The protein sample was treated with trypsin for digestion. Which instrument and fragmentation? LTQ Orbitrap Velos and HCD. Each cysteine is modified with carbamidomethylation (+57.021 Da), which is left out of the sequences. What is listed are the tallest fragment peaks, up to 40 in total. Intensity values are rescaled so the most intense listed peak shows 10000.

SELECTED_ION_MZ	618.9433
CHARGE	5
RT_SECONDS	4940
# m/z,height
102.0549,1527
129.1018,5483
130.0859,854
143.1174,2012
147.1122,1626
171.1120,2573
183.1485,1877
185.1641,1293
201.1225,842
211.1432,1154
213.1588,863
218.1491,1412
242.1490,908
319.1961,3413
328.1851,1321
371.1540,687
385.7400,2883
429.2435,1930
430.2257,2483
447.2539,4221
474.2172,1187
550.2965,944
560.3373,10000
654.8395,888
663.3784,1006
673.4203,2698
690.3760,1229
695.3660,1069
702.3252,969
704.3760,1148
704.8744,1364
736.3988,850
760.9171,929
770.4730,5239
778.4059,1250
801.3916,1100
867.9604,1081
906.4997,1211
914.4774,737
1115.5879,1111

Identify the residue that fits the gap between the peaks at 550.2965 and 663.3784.
Measured gap 113.0819 versus residue mass 113.0841: a match to leucine or isoleucine (L/I).

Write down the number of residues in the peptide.
28 residues long.

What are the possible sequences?
1. VAIEHLDKISDSVLVDIKDTEPLIQTAK | 0.99

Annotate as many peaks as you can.
imm. E	102.0549
y(1)-H2O	129.1018
y(1)-NH3	130.0859
a(2)	143.1174
y(1)	147.1122
b(2)	171.1120
internal-PL-CO	183.1485
internal-VL-CO	185.1641
y(2)-NH3	201.1225
internal-PL	211.1432
internal-VL	213.1588
y(2)	218.1491
internal-IQ	242.1490
y(3)	319.1961
internal-LVD	328.1851
y(7)++	385.7400
y(4)-H2O	429.2435
y(4)-NH3	430.2257
y(4)	447.2539
internal-KDTE	474.2172
b(5)	550.2965
y(5)	560.3373
b(12)++	654.8395
b(6)	663.3784
y(6)	673.4203
b(13)-H2O++	695.3660
b(13)++	704.3760
b(13)++ iso1	704.8744
y(13)++	736.3988
b(14)++	760.9171
y(7)	770.4730
b(7)	778.4059
b(16)++	867.9604
b(8)	906.4997
y(10)	1115.5879

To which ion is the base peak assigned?
mz=560.3373; ion=y(5); description=the last 5 residues (IQTAK), charge 1+

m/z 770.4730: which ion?
The signal at m/z 770.4730 is annotated y(7): the last 7 residues (PLIQTAK), charge 1+.

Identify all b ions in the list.
b2, b5, b6, b7, b8, b12, b13, b14 and b16.

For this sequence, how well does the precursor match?
The deviation from the calculated m/z of 618.9445 is -1.9 ppm.